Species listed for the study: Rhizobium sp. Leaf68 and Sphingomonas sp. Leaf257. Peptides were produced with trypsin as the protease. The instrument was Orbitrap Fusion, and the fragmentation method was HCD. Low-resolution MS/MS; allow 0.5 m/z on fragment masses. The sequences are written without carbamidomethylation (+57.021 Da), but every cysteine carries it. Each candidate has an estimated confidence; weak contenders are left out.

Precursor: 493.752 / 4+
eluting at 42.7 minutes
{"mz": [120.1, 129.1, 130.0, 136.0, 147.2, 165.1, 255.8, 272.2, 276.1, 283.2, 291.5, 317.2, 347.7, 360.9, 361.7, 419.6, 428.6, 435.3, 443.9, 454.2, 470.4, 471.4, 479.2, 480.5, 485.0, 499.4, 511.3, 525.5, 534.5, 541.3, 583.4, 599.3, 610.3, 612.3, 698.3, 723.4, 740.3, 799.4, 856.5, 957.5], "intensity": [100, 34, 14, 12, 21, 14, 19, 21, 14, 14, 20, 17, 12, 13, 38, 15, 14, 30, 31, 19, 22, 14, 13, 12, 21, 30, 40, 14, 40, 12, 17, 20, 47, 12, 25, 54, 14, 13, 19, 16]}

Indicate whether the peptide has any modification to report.
No modifications to list.

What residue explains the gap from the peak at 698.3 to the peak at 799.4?
The two peaks differ by 101.1; this matches threonine (T), residue mass 101.0.

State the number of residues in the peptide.
Residues: 18.

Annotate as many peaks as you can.
147.2,y1
317.2,y3
454.2,y4
583.4,y5
698.3,y6
799.4,y7
856.5,y8
957.5,y9
479.2,y9++
740.3,b7
129.1,y1-H2O
470.4,y9-H2O++
511.3,b5-NH3
610.3,b6-NH3
499.4,b9-H2O++
599.3,a6
723.4,y13++ or b7-NH3
120.1,Imm-F

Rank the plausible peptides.
QAGRDVLFQTGTDEHGLK (confidence 0.99)

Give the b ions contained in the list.
b7.

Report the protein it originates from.
Methionine--tRNA ligase (metG, A0A7Y7QU84, Sphingomonas sanguinis), residues 38 to 55.